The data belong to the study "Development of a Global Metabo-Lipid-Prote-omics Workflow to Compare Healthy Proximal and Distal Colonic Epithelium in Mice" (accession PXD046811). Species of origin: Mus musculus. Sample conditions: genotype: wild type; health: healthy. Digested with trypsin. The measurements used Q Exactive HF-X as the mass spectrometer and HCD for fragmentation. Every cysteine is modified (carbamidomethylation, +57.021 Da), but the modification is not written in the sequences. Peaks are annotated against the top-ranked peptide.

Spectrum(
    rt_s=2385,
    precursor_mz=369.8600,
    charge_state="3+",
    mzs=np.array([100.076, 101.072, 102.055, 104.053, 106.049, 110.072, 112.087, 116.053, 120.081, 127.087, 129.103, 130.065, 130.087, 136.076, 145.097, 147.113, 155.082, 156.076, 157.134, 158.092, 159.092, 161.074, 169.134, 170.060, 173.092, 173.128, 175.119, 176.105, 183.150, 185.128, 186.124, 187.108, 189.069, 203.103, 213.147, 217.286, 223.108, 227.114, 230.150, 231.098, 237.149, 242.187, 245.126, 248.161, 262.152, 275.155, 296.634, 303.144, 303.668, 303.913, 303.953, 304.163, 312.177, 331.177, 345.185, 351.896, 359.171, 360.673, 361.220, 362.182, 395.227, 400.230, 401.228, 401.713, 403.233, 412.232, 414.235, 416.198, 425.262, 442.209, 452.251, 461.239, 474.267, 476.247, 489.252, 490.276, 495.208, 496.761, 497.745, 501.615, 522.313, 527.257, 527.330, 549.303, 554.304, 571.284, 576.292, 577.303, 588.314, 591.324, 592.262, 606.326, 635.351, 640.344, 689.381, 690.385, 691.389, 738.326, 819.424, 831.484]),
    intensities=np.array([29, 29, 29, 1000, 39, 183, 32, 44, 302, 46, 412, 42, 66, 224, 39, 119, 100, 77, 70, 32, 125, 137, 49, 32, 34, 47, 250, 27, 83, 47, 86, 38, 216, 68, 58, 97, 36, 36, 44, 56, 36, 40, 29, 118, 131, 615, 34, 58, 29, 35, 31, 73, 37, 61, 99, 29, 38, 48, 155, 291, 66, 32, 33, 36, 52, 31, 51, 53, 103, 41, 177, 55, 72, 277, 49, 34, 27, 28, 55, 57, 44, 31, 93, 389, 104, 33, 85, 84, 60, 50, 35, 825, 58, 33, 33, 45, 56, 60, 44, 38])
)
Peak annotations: [(101.072, "Q immonium"), (104.053, "M immonium"), (112.087, "R-NH3 immonium"), (158.092, "y1-NH3"), (175.119, "y1"), (242.187, "b2"), (245.126, "y2-NH3"), (262.152, "y2"), (361.220, "y3"), (476.247, "y4"), (497.745, "y8^2"), (738.326, "y6")]
Candidate sequences: {"IKQMMDVSR": "very strong, 99%"}
Modified residues: none | Molecular formula: C45H82N14O14S2 | Error: +0.5 ppm | Intensity explained: 21% | Bond coverage: 7 of 8 | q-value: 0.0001 | Taxon: Mus musculus | Precursor neutral mass: 1106.558 Da